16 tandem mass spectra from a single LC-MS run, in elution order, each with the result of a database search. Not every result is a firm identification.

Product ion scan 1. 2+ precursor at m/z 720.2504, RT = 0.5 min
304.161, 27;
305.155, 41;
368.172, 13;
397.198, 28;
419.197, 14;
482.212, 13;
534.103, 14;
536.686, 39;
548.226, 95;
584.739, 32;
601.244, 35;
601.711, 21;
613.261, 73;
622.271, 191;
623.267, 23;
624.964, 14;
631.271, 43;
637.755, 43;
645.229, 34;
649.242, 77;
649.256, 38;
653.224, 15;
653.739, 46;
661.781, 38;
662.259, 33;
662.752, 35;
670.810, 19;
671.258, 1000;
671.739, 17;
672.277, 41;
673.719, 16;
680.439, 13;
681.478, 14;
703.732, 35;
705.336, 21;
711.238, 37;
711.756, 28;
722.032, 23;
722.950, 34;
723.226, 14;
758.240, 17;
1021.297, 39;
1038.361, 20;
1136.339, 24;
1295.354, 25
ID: RNTS[Phospho]AS[Phospho]DEDER
Probability: 50%
Runners-up: RNT[Phospho]SAS[Phospho]DEDER, 25%; RNT[Phospho]S[Phospho]ASDEDER, 10%
The fragments leave the site open.
Matched peaks, taking the likeliest candidate:
y2	304.161
y3	419.197
y4	548.226
p-H3PO4^2	671.258
p-H2O^2	711.238
b8	1021.297
b9-H3PO4	1038.361
b9	1136.339

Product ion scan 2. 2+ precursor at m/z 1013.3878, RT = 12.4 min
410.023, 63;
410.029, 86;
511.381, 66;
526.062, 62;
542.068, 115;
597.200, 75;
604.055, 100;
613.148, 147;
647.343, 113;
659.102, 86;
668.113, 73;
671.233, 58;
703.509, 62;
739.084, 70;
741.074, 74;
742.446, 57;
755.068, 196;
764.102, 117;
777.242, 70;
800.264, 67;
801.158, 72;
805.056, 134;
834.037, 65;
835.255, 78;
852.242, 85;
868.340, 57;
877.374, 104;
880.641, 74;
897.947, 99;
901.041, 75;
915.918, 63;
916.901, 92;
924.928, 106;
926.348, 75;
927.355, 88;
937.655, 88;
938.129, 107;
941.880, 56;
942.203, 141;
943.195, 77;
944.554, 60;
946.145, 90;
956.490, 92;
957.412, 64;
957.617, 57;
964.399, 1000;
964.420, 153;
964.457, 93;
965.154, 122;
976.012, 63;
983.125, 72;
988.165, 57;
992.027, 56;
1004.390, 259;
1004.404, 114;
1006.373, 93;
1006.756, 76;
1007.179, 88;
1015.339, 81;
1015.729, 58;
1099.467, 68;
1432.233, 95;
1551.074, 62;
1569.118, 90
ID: SSS[Phospho]ISEEKGDS[Phospho]DDEKPR
Probability: 30%
Runners-up: SSSIS[Phospho]EEKGDS[Phospho]DDEKPR, 25%; S[Phospho]SSISEEKGDS[Phospho]DDEKPR, 25%; SS[Phospho]SISEEKGDS[Phospho]DDEKPR, 10%; none of these, 10%
The fragments leave the site open.
Matched peaks, taking the likeliest candidate:
b6	671.233
b7	800.264
y15-H3PO4^2	877.374
y7	926.348
y7 isotope	927.355
p-H3PO4^2	964.399
p-H2O^2	1004.390

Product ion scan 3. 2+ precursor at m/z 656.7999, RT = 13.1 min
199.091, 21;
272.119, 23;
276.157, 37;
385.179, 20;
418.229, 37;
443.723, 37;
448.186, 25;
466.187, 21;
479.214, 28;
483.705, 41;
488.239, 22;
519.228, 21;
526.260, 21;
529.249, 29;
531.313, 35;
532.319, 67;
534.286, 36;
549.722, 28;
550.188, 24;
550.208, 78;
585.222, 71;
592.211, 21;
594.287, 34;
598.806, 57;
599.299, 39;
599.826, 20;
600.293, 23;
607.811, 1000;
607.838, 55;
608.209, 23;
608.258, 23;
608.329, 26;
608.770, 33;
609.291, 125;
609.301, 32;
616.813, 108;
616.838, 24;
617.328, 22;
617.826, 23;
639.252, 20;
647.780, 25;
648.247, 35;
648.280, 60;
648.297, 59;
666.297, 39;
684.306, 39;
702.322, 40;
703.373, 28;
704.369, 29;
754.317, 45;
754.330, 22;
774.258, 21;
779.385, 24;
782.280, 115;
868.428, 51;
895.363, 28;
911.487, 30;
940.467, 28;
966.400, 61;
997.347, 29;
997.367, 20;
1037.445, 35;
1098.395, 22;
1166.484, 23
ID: RSS[Phospho]QAGDIAAEK
Probability: 55%
Runners-up: RS[Phospho]SQAGDIAAEK, 45%
The fragments leave the site open.
Matched peaks, taking the likeliest candidate:
y2	276.157
y4	418.229
b8^2	448.186
b9^2	483.705
b10^2	519.228
y5	531.313
p-H3PO4^2	607.811
p-NH3^2	648.280
b7-H3PO4	684.306
y7	703.373
b7	782.280
b9-H3PO4	868.428
b8	895.363
b9	966.400
b10	1037.445
b11	1166.484

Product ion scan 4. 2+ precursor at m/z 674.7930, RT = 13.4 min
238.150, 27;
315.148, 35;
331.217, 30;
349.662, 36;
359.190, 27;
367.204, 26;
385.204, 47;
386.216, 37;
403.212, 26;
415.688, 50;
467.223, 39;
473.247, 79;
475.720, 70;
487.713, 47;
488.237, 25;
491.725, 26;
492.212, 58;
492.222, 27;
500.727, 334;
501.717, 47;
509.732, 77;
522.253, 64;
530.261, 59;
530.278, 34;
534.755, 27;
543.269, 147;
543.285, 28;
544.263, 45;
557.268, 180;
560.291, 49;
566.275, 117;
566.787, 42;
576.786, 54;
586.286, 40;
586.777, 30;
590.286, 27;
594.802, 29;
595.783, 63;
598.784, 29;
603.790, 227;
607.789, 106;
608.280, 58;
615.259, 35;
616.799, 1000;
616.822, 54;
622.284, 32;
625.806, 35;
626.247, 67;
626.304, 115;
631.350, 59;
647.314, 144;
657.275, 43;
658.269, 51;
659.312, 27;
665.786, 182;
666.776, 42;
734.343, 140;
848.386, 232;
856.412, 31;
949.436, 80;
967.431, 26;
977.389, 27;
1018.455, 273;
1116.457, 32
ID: RGSATSSSNTS[Phospho]LT
Probability: 95%
Matched peaks:
b7-H2O^2	315.148
y4-H3PO4	403.212
b9-H2O^2	415.688
b5	473.247
b11-H3PO4^2	509.732
b12-H3PO4^2	566.275
b12^2	615.259
p-H3PO4^2	625.806
b7	647.314
p-H2O^2	665.786
b8	734.343
b9	848.386
b10	949.436
y9	977.389
b11-H3PO4	1018.455

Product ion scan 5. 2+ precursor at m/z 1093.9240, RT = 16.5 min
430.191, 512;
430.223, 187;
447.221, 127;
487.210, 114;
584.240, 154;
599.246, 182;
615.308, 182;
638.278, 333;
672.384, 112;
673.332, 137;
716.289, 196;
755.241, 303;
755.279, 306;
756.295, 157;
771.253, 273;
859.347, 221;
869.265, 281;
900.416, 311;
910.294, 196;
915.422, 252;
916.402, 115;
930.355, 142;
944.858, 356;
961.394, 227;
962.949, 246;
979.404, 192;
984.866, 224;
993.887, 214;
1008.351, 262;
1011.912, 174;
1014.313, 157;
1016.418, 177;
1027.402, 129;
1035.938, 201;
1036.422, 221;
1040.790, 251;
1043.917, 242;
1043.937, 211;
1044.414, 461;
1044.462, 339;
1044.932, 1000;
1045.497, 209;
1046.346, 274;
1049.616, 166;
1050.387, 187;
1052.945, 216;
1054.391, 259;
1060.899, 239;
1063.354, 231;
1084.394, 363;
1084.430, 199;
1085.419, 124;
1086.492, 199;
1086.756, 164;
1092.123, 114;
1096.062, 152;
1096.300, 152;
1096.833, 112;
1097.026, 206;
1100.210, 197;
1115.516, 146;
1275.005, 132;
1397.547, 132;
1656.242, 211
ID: NSVEGDSTS[Phospho]DAEGDAGPAGQDK
Probability: 55%
Runners-up: NSVEGDS[Phospho]TSDAEGDAGPAGQDK, 20%; NSVEGDST[Phospho]SDAEGDAGPAGQDK, 15%
The fragments leave the site open.
Matched peaks, taking the likeliest candidate:
b4	430.191
y4	447.221
b5	487.210
b6-H2O	584.240
y6	615.308
b9-H3PO4	859.347
y10	915.422
y20-NH3^2	984.866
y11	1044.462
p-H3PO4^2	1044.932
p-NH3^2	1085.419
y12	1115.516
y14	1397.547

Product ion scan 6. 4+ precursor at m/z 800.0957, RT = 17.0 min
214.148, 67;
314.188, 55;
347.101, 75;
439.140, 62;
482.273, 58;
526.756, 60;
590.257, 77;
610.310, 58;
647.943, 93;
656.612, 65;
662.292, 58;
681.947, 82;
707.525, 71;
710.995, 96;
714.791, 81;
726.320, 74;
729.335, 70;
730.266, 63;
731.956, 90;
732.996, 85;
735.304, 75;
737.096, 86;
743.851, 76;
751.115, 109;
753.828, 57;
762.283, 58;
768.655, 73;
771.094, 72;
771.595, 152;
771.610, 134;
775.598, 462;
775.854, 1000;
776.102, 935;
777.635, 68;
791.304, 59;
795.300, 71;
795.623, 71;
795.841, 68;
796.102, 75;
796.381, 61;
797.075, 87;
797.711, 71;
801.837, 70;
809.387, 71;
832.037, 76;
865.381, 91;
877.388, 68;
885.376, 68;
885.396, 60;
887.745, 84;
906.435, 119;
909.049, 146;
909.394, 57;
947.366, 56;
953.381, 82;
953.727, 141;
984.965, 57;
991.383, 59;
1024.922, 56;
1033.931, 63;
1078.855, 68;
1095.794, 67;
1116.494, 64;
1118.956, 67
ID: DAAS[Phospho]KPSGEGSFS[Phospho]KPGDGGSPSKPSDHEPPK
Probability: 10%
Runners-up: DAASKPS[Phospho]GEGSFS[Phospho]KPGDGGSPSKPSDHEPPK, 10%; DAASKPSGEGS[Phospho]FS[Phospho]KPGDGGSPSKPSDHEPPK, 10%; none of these, 70%
The fragments leave the site open.
Matched peaks, taking the likeliest candidate:
y20^3	710.995
p-H3PO4^4	775.598
p-H3PO4^4 isotope	775.854
p-H3PO4^4 2nd isotope	776.102
b15-NH3^2	795.300
p-NH3^4	795.841
y16^2	796.381
y7	809.387
y8	906.435
b12-H3PO4	1116.494

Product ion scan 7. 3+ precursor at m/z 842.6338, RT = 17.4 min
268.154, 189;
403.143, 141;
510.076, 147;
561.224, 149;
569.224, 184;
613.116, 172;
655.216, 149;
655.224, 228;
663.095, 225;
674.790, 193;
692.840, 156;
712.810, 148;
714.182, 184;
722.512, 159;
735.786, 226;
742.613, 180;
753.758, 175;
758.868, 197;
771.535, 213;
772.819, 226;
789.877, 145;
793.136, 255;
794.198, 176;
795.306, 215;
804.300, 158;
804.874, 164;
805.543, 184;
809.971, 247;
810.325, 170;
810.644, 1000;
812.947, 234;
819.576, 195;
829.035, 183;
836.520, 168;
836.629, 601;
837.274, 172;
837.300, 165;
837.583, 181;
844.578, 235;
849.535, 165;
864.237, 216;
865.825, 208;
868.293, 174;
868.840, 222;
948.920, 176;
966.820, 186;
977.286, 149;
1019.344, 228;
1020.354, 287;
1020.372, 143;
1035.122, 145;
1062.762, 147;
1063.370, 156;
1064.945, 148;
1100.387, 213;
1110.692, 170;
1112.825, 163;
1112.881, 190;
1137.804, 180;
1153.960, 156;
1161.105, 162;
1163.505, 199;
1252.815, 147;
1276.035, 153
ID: GEDTEMQNDSFHS[Phospho]DS[Phospho]HMDRK
Probability: 50%
Runners-up: GEDTEMQNDS[Phospho]FHS[Phospho]DSHMDRK, 20%; GEDTEMQNDS[Phospho]FHSDS[Phospho]HMDRK, 20%
The fragments leave the site open.
Matched peaks, taking the likeliest candidate:
b4	403.143
y11^2	753.758
p-H3PO4^3	809.971
p-H2O^3	836.629
b14^2	837.274
y13^2	868.293
b9	1020.354
y17^2	1112.881

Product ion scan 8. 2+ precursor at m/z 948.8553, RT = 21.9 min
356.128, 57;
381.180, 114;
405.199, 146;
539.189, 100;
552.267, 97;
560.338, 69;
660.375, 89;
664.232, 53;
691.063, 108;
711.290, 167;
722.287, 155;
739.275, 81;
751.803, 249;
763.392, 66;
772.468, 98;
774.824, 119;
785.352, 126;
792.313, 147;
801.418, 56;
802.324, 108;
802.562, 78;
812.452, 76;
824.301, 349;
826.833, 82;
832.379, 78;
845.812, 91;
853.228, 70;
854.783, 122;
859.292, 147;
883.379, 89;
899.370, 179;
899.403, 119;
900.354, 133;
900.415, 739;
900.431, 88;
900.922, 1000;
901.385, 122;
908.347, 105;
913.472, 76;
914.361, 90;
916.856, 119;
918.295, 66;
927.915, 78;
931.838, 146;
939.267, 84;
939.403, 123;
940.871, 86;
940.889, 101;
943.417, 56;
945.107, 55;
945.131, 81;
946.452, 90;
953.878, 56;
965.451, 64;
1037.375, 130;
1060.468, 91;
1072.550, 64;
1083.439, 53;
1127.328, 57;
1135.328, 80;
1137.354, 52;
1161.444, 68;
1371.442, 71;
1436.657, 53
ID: YSPDEM[Oxidation]NNS[Phospho]PNFEEK
Probability: 90%
Matched peaks:
y3	405.199
y4	552.267
b6	739.275
y13-H3PO4^2	774.824
y7-H3PO4	832.379
p-CH4SO^2	916.856
y9-H3PO4	1060.468

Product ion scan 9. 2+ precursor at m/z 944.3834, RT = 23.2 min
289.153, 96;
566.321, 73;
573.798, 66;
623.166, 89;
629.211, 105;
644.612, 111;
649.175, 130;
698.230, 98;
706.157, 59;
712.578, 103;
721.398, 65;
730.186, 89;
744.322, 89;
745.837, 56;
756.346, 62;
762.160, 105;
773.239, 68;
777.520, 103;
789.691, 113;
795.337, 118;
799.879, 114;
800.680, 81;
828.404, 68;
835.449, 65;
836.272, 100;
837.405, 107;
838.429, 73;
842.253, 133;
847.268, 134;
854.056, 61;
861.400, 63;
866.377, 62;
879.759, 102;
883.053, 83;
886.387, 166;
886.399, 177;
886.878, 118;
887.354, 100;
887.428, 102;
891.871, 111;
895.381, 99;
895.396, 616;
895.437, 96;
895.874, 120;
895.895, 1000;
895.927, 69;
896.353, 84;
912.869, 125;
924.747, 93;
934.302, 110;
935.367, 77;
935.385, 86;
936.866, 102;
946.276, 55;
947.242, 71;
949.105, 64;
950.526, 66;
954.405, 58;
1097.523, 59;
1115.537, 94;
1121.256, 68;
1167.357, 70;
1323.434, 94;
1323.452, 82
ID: S[Phospho]SSSSQES[Phospho]LNRPFSSK
Probability: 30%
Runners-up: SSS[Phospho]SSQES[Phospho]LNRPFSSK, 15%; SSSS[Phospho]SQES[Phospho]LNRPFSSK, 15%; SS[Phospho]SSSQES[Phospho]LNRPFSSK, 15%; none of these, 25%
The fragments leave the site open.
Matched peaks, taking the likeliest candidate:
y10-H3PO4^2	573.798
y6	721.398
b7	773.239
y7	835.449
b8-H3PO4	842.253
p-H3PO4^2	895.396
p-H3PO4^2 isotope	895.895
p-H2O^2	935.367
y9-H2O	1097.523
y9	1115.537
b10	1167.357
b11	1323.452

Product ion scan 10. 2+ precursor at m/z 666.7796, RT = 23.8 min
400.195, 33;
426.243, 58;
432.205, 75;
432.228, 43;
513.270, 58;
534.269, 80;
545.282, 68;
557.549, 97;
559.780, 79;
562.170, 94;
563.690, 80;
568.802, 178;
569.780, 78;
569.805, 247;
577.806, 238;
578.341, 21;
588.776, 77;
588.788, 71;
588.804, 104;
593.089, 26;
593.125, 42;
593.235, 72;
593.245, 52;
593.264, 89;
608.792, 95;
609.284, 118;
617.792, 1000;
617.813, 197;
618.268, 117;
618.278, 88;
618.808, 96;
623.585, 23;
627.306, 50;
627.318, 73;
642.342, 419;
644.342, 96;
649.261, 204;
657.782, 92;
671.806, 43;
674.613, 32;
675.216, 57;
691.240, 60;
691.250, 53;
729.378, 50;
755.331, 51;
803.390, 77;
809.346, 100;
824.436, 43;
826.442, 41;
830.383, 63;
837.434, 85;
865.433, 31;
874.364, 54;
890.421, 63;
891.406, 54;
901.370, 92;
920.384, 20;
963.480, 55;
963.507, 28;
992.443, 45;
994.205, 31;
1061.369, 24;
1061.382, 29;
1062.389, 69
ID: S[Phospho]RSLS[Phospho]PIC[Carbamidomethyl]PR
Probability: 65%
Runners-up: SRS[Phospho]LS[Phospho]PIC[Carbamidomethyl]PR, 30%
The fragments leave the site open.
Matched peaks, taking the likeliest candidate:
b4-H3PO4	426.243
y3	432.205
y4	545.282
b5-H3PO4	593.245
p-H3PO4^2	617.792
y5	642.342
p-H2O^2	657.782
b7-H3PO4	803.390
y6	809.346
y7-H3PO4	824.436
b7	901.370
y8-NH3	992.443
b8	1061.382

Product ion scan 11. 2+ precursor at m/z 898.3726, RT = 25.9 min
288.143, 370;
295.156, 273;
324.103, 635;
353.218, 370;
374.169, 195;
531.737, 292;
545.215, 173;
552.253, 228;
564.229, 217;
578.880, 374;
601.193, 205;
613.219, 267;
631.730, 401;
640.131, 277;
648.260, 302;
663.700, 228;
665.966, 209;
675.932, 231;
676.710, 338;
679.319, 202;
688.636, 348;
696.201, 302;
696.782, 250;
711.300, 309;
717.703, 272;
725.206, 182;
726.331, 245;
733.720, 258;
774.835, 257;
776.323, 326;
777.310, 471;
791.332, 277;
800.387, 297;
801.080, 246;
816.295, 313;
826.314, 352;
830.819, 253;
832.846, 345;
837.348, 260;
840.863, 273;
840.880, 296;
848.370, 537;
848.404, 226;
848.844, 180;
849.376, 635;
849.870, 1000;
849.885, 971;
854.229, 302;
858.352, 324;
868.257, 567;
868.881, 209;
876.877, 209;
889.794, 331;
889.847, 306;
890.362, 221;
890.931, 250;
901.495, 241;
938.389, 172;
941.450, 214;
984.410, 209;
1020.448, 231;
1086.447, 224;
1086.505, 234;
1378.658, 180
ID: RS[Phospho]PPEEPPDFC[Carbamidomethyl]C[Carbamidomethyl]PK
Probability: 70%
Runners-up: none of these, 30%
Matched peaks:
b2	324.103
y4	564.229
y5	711.300
b13-H3PO4^2	776.323
b13-H2O^2	816.295
y6	826.314
p-H3PO4^2	849.376
p-H3PO4^2 isotope	849.870
p-H3PO4^2 isotope	849.885
p-NH3^2	889.847
y8	1020.448

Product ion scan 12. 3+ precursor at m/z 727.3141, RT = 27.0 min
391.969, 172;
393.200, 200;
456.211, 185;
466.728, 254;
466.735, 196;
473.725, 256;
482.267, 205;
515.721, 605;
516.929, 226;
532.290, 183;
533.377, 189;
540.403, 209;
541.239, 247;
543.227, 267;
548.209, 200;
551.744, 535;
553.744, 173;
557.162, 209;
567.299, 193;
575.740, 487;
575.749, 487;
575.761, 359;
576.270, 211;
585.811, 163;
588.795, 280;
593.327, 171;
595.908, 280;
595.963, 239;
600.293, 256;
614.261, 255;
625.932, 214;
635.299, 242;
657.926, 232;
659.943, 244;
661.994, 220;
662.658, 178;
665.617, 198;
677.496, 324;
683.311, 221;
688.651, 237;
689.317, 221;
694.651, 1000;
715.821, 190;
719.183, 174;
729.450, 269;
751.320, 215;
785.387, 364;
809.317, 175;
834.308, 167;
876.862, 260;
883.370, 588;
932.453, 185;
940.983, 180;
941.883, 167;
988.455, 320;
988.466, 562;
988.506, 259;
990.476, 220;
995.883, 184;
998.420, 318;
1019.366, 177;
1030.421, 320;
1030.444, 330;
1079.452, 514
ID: GQLERS[Phospho]PSGSAFGS[Phospho]QENLR
Probability: 75%
Runners-up: GQLERSPS[Phospho]GSAFGS[Phospho]QENLR, 10%; none of these, 15%
The fragments leave the site open.
Matched peaks, taking the likeliest candidate:
y7-H3PO4^2	393.200
y8-H3PO4^2	466.735
y8^2	515.721
b5-NH3	567.299
b11^2	575.749
b12-H3PO4^2	600.293
y11-H2O^2	614.261
y17^3	665.617
p-H3PO4^3	694.651
b6	751.320
y7-H3PO4	785.387
y6-NH3	809.317
y15^2	876.862
y7	883.370
y8-H3PO4	932.453
y8	1030.444
b10	1079.452

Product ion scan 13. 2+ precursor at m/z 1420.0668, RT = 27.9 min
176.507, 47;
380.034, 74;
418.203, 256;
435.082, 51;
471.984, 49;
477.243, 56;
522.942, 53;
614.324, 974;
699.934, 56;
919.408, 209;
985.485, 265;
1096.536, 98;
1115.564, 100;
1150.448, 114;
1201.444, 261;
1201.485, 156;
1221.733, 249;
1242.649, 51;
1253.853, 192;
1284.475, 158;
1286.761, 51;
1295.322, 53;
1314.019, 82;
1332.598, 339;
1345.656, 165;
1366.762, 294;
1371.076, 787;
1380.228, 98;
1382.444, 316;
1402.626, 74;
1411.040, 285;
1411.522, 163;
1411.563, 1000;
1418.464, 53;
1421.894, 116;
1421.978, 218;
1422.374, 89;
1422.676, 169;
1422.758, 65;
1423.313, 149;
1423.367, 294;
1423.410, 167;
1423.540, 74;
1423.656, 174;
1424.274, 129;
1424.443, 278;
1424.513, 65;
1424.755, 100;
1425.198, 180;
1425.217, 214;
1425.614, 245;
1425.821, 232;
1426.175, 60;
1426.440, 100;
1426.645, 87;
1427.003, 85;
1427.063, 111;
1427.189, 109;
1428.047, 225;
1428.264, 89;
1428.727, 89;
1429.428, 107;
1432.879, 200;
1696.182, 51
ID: SQTTTERDS[Phospho]DT[Phospho]DVEEEELPVENR
Probability: 55%
Runners-up: S[Phospho]QTTTERDSDT[Phospho]DVEEEELPVENR, 15%; S[Phospho]QTTTERDS[Phospho]DTDVEEEELPVENR, 10%; none of these, 20%
The fragments leave the site open.
Matched peaks, taking the likeliest candidate:
y3	418.203
y5	614.324
b8	919.408
y8	985.485
b11-H3PO4	1284.475
p-H3PO4^2	1371.076
b11	1382.444
p-H2O^2	1411.040

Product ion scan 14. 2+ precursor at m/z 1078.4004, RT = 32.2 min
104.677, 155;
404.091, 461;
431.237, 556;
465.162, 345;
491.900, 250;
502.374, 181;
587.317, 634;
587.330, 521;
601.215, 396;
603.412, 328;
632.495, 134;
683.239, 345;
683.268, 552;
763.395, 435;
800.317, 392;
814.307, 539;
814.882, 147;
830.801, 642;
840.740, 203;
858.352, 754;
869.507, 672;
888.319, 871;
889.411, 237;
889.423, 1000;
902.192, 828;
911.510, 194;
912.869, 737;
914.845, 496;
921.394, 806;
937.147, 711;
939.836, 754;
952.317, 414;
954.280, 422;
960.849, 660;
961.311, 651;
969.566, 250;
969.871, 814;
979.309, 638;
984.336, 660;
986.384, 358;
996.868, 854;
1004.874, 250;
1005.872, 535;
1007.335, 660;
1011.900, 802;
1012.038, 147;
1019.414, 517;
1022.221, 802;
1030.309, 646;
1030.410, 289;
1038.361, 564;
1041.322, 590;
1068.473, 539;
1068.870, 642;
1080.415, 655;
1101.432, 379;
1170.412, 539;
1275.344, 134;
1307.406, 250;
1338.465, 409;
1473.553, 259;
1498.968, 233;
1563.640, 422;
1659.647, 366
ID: YAALS[Phospho]VDGEDENEGEDYAE
Probability: 75%
Runners-up: Y[Phospho]AALSVDGEDENEGEDYAE, 15%; none of these, 10%
The fragments leave the site open.
Matched peaks, taking the likeliest candidate:
b6-H3PO4	587.317
y6	683.239
b7	800.317
b9	986.384
y9-NH3	1038.361
b10	1101.432
y10	1170.412
y12-H2O	1338.465
b13	1473.553

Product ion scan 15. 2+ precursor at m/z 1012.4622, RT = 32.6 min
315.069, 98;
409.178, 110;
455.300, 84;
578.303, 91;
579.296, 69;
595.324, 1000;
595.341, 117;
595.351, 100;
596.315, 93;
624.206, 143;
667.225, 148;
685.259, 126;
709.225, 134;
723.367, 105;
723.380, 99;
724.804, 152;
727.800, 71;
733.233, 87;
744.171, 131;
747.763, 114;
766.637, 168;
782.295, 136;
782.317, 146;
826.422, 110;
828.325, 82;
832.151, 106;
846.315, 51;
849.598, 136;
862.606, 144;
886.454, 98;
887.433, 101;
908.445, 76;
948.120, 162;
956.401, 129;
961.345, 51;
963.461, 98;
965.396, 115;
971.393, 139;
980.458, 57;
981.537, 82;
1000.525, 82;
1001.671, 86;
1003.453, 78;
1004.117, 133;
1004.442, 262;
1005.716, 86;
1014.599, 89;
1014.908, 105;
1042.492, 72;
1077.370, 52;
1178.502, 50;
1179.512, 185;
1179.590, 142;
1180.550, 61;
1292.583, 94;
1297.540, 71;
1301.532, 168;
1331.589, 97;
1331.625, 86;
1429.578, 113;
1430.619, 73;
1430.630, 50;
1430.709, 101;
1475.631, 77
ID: ASQSAGDINT[Phospho]IYQPPEPR
Probability: 55%
Runners-up: none of these, 45%
Matched peaks:
y5-NH3	578.303
y5	595.324
y6	723.380
y7	886.454
p-H3PO4^2	963.461
p-H2O^2	1003.453
y9	1180.550
b12	1301.532
b13-H3PO4	1331.625
b13	1429.578

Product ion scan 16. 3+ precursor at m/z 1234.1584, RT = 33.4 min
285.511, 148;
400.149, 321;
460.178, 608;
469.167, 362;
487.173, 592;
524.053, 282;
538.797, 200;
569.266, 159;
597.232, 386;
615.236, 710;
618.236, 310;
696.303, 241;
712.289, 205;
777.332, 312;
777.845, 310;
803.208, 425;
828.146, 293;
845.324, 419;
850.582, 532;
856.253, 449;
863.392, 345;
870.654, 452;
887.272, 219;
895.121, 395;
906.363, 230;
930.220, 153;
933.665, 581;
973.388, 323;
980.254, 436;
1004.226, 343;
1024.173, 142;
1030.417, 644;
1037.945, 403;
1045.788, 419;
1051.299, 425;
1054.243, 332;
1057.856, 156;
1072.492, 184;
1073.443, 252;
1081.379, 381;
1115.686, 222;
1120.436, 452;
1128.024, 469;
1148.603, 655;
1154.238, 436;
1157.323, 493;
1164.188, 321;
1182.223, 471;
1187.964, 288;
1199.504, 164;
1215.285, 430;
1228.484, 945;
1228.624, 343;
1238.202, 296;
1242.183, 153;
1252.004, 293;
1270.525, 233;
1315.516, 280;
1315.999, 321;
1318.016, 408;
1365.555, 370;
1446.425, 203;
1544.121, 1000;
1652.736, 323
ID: [Gln->pyro-Glu]-QGSGSSQPMEVQEGY[Phospho]GFGSGDDPY[Phospho]SSAEPHVSGVK
Probability: 20%
Runners-up: [Gln->pyro-Glu]-QGSGSSQPMEVQEGYGFGSGDDPYSS[Phospho]AEPHVS[Phospho]GVK, 20%; none of these, 60%
The fragments leave the site open.
Matched peaks, taking the likeliest candidate:
b5	400.149
b6-H2O	469.167
b6	487.173
b7-H2O	597.232
b7	615.236
b8	712.289
y17^2	906.363
b12	1199.504
p-NH3^3	1228.484
y24^2	1315.516

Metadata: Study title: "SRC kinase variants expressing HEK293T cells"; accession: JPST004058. The sample is from Homo sapiens. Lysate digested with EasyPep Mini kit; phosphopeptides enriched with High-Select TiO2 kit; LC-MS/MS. The sample: strain: HEK293T; material: cell lysate; extract: TiO2 phosphopeptide enrichment. Digestion enzyme: trypsin.